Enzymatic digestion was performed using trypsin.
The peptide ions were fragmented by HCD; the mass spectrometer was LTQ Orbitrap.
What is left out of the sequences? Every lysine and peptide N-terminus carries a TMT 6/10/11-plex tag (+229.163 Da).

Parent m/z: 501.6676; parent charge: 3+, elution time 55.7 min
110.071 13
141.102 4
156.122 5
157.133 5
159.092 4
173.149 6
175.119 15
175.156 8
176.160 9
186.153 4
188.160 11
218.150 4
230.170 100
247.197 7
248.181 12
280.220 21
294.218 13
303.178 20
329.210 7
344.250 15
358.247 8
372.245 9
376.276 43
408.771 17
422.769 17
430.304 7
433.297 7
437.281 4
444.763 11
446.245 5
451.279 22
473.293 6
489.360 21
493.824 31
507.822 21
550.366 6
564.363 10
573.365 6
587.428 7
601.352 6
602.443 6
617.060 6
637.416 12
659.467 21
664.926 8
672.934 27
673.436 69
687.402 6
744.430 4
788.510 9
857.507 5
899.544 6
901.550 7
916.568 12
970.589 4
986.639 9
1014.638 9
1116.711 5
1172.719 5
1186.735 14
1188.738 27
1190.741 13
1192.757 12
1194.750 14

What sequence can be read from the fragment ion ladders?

A precursor at m/z 501.6676 with charge 3+ means a neutral mass of 1501.981 Da.

y ladder from the C-terminus, baseline water + proton = 19.018:
y1 376.276: +357.258 = K(+229.16)
y2 489.360: +113.084 = L/I
y3 602.443: +113.083 = L/I
y4 659.467: +57.024 = G
y5 788.510: +129.043 = E
y6 916.568: +128.058 = Q
How far from the last y ion to MH+? 586.42 = K(+229.16) with the terminal +229.16

Series: b; read from: N-terminus; start: a proton (1.007):
b1 587.428: +586.421 = K(+229.16) with the terminal +229.16
b? 901.550: +314.122 = a gap that could be Q + W
b? 1014.638: +113.088 = L/I
What remains between the final b ion and the whole peptide (MH+, less water)? 470.34 = a gap that could be K(+229.16) + L/I

This spectrum was matched to KQEGLLK, which has a computed mass of 1501.980 Da. Telling L from I takes more than these masses.

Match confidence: 0.99
Explained peaks: y1 376.276, y2 489.360, y3 602.443, y4 659.467, y5 788.510, y6 916.568, b1 587.428, b1^2 294.218, b2^2 358.247, b3^2 422.769, b4 901.550, b4^2 451.279, b5 1014.638, b5^2 507.822, b6^2 564.363, y6-NH3 899.544, a5 986.639, cleaved tag 230.170